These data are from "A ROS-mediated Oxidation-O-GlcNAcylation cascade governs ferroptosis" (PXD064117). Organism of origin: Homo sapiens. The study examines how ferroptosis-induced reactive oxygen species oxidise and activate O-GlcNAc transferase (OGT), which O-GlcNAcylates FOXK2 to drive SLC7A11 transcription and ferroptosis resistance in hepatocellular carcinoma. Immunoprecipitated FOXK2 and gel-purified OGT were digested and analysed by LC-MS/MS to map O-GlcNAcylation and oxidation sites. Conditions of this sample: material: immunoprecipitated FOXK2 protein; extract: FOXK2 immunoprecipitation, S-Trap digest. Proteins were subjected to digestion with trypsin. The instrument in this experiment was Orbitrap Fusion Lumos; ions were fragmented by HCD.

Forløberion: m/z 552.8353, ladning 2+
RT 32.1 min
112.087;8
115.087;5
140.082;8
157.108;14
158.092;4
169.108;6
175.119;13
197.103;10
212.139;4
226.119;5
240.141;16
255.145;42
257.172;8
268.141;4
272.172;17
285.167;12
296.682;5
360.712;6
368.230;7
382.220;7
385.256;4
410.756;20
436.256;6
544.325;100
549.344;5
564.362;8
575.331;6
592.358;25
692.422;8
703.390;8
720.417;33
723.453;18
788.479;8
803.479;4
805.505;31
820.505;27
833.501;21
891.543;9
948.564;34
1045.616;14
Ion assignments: 175.119 -> y1, 272.172 -> y2, 385.256 -> y3, 723.453 -> y6, 820.505 -> y7, 410.756 -> y7^2, 891.543 -> y8, 948.564 -> y9, 285.167 -> b3, 382.220 -> b4, 240.141 -> b5^2, 592.358 -> b6, 296.682 -> b6^2, 720.417 -> b7, 360.712 -> b7^2, 833.501 -> b8, 157.108 -> y1-H2O, 158.092 -> y1-NH3, 255.145 -> y2-NH3, 368.230 -> y3-NH3, 803.479 -> y7-NH3, 197.103 -> b2-NH3, 268.141 -> b3-NH3, 575.331 -> b6-NH3, 703.390 -> b7-NH3, 257.172 -> a3, 564.362 -> a6, 692.422 -> a7, 805.505 -> a8, 544.325 -> parent-NH3^2, 226.119 -> GAP internal, 436.256 -> PPLQ internal, 549.344 -> PPLQL internal, 112.087 -> immonium R-NH3
Likeliest peptide: RGAPPLQLPR
Conf.: confident, 99%
Runners-up: none found
Modifications: none
Calculated mass: 1103.6564 Da
Mass error: -0.3 ppm
Intensity explained: 92%
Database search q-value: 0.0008
Taxon: Homo sapiens
Measured neutral mass: 1103.656 Da